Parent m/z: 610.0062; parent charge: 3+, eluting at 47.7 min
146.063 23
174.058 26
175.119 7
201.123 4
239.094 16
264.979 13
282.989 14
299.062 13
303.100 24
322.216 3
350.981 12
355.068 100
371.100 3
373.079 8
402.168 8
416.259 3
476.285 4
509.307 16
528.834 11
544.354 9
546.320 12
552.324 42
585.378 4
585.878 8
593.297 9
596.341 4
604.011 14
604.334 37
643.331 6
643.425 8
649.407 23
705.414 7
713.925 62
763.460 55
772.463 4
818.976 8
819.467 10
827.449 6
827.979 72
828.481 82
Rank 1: [Acetyl]-MEVEQLRKEVKLQR
Chance of being right: 0.99
PTMs: acetylation on the N-terminus; Precursor mass error: -3.8 ppm; Explained intensity: 73%; Protein match: Guanine nucleotide-binding protein G(I)/G(S)/G(O) subunit gamma-11 (GNG11, P61952); Precursor neutral mass: 1826.997 Da
Annotation: y13++ iso1 828.481; y13++ 827.979; y11++ 713.925; y12++ 763.460; y13+++ 552.324; precursor-NH3+++ 604.334; b1 174.058; b2 303.100; a1 146.063; y10++ 649.407; y12+++ 509.307; precursor-H2O+++ 604.011; y8++ 528.834; y13-NH3++ 819.467; b9++ 593.297; y4 544.354; b3 402.168; y5 643.425; y13-H2O++ 818.976; y11-NH3++ 705.414; y1 175.119; b13++ 827.449; y6 772.463; y9++ 585.378; y11+++ 476.285; y5++ 322.216; y3 416.259

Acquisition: Biological source: Homo sapiens. The protease here was trypsin. Ions fragmented via HCD.